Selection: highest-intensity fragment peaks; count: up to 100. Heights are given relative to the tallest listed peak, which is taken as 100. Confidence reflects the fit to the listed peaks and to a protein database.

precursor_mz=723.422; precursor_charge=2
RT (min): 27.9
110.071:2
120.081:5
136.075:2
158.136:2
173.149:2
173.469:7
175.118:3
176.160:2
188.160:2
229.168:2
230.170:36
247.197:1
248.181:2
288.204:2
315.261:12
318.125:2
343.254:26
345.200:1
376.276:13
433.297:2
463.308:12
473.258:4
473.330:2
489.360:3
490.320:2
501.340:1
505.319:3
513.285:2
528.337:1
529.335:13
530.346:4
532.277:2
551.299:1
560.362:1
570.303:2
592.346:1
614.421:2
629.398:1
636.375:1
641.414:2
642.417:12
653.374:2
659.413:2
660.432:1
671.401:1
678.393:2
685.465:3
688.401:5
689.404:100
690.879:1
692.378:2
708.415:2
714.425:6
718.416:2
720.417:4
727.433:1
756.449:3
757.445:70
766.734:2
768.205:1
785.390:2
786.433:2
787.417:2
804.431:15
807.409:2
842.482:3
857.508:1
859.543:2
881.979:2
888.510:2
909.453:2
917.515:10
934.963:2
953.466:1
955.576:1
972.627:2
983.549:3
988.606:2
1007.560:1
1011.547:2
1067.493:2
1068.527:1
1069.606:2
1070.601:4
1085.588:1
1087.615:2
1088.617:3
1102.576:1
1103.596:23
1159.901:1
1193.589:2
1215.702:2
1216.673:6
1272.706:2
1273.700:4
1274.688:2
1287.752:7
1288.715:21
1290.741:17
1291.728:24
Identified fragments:
y1+ +K[TMT6plex]	376.276
y2+ +S	463.308
y3+ +E	592.346
y4+ +P	689.404
y5+ +D	804.431
y6+ +L	917.515
y7+ +W	1103.596
b1+ +[TMT6plex]-I	343.254
b2+ +W	529.335
b3+ +L	642.417
b4+ +D	757.445
b6+ +PE	983.549
y7-H2O+	1085.588
a1+	315.261
a2+	501.340
a3+	614.421
parent-H2O++	714.425
whole tag	230.170
Proposed peptide: [TMT6plex]-IWLDPESK[TMT6plex]
Confidence in the match: confident
Formula: C62[13C]8H110N12[15N]2O18 | Calculated monoisotopic mass: 1444.8332 Da | Backbone bonds with an ion: 7 of 7 | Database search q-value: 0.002 | Organism: Chlamydomonas reinhardtii | Measured neutral mass: 1444.829 Da | Stretches of unproven order: none

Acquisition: This sample is of Chlamydomonas reinhardtii origin. The protease here was trypsin. Instrument = Orbitrap Fusion; fragmentation = HCD.